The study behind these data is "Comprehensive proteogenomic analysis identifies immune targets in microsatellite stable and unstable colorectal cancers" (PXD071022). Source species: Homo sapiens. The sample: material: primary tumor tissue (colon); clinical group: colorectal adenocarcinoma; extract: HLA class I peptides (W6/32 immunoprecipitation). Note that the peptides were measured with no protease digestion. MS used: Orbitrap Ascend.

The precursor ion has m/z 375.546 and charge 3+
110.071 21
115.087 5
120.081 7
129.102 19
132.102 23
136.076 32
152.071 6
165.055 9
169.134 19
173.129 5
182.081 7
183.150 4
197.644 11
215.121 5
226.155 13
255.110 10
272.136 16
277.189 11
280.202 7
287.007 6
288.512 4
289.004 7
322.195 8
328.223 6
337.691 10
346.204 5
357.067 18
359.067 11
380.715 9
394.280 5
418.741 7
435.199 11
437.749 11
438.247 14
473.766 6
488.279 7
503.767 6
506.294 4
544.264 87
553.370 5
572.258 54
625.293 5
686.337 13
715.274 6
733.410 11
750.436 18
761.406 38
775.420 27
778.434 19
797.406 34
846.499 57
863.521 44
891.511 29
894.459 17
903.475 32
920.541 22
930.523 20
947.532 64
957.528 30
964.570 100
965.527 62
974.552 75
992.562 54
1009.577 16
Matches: {"DRYHPKPVL": "firm, 99%"}
Modifications: none; Elemental formula: C52H81N15O13; Share of listed intensity explained: 29%; Cleavages seen: 6 of 8; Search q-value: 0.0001; Source protein: Tyrosine-protein phosphatase non-receptor type 12 (PTPN12, Q05209); Location: 385-393; Neutral mass: 1123.616 Da
Interpreted peaks: 132.102 -> y1, 328.223 -> y3, 553.370 -> y5, 277.189 -> y5^2, 272.136 -> b2, 435.199 -> b3, 572.258 -> b4, 797.406 -> b6, 894.459 -> b7, 418.741 -> y7-NH3^2, 992.562 -> y8-NH3, 255.110 -> b2-NH3, 544.264 -> a4, 110.071 -> Imm-H, 136.076 -> Imm-Y